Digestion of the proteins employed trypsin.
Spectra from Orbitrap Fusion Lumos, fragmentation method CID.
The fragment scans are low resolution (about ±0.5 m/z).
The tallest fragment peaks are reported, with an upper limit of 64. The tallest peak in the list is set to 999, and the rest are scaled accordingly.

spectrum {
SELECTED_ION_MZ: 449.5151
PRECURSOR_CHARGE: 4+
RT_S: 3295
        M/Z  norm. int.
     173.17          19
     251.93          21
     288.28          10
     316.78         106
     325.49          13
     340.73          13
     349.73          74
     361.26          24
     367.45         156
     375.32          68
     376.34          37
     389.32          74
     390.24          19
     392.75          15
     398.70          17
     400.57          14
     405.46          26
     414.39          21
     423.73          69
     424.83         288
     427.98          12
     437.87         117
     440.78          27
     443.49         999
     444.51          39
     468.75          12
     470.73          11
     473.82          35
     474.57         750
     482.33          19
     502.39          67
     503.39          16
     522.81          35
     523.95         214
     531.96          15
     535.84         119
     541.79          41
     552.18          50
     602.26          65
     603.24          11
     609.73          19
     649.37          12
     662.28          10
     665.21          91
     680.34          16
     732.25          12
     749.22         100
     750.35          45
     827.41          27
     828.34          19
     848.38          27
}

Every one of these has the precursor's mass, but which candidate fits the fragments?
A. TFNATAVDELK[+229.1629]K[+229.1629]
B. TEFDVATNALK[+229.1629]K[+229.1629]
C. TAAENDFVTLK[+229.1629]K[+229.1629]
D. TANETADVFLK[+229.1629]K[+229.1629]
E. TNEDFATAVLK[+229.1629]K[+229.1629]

The answer is C. b and y ions matched in the spectrum: 4 for A, 5 for B, 13 for C, 6 for D and 4 for E.

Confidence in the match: near certain, 99%
Peaks accounted for: {"474.57": "y4 2+", "424.83": "b8 2+", "523.95": "y5 2+", "367.45": "y2 2+", "535.84": "y10-H2O 3+", "749.22": "b7", "375.32": "b7 2+", "602.26": "b6", "750.35": "b7 isotope", "541.79": "y10 3+", "522.81": "b10-H2O 2+", "848.38": "b8", "603.24": "b6 isotope"}